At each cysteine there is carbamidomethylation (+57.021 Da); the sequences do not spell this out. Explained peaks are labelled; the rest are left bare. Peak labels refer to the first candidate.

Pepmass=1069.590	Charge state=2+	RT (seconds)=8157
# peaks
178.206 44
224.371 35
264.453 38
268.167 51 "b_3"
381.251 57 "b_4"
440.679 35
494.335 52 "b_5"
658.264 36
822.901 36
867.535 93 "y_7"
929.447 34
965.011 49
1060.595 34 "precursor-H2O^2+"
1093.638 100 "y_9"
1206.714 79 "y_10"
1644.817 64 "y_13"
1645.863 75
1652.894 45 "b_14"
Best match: PIGLLYCDLPEPRKPLEK (confidence 90%)
Modifications: only the fixed ones; Molecular formula: C98H160N24O27S; Share of listed intensity explained: 60%; Bonds covered: 7 of 17; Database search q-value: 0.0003; Cleavage: one end was not made by the enzyme; Residues whose order the peaks leave open: P1-G3, Y6-D8, P10-E11, P12-K14, P15-K18

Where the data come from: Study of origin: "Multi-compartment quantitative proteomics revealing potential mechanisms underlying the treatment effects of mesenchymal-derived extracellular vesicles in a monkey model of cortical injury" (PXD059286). Species of origin: Macaca mulatta. Recorded for this sample: material: depleted plasma; health: cortical injury of primary motor cortex; time: 14 days after injury (before second infusion). Digestion of the proteins employed trypsin. Acquisition: HCD on Orbitrap Fusion Lumos.